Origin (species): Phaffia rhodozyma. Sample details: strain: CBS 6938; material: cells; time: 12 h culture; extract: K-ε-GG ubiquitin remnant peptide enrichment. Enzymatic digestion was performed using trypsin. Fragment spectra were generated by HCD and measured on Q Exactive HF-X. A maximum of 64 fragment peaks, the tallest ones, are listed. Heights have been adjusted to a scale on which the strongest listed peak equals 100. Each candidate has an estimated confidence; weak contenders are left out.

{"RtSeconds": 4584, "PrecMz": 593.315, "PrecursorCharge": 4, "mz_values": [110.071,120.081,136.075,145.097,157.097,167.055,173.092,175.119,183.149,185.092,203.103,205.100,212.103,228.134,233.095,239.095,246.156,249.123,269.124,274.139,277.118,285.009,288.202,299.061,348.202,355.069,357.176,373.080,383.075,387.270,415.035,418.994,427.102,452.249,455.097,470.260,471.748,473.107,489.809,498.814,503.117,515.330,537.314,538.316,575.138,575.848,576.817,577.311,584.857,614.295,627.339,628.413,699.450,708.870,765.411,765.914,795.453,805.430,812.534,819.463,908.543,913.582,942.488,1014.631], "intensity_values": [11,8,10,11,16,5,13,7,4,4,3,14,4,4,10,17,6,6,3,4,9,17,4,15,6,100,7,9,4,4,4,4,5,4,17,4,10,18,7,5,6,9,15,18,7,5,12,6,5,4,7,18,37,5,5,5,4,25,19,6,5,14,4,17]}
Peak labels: {"y(7)": 805.430, "a(2)": 205.100, "y(10)++": 576.817, "imm. H": 110.071, "b(2)": 233.095, "imm. Y": 136.075, "y(8)++": 471.748, "y(1)": 175.119, "y(11)++": 627.339, "y(2)": 246.156, "y(13)++ iso1": 765.914, "y(13)++": 765.411, "y(12)++": 708.870, "y(8)": 942.488, "b(6)": 614.295}
Proposed peptides:
1. TMLGPNVQIYTPIHPVHPEAR [99%]
Intensity explained: 20% | Backbone bonds with an ion: 10 of 20 | Protein match: Maltose o-acetyltransferase (A0A0F7SPN8) | Protein positions: 113-133 | Order not shown by the fragments: T1-M2, L3-N6, V7-Q8, P12-I13, P15-E19
Probably co-isolated: TATTLALQVIR, 2+, precursor 593.86. Ions: b(2) 173.092, b(3) 274.139, y(2) 288.202, y(3) 387.270, y(4) 515.330, y(5) 628.413, y(6) 699.450, y(7) 812.534, y(8) 913.582, y(9) 1014.631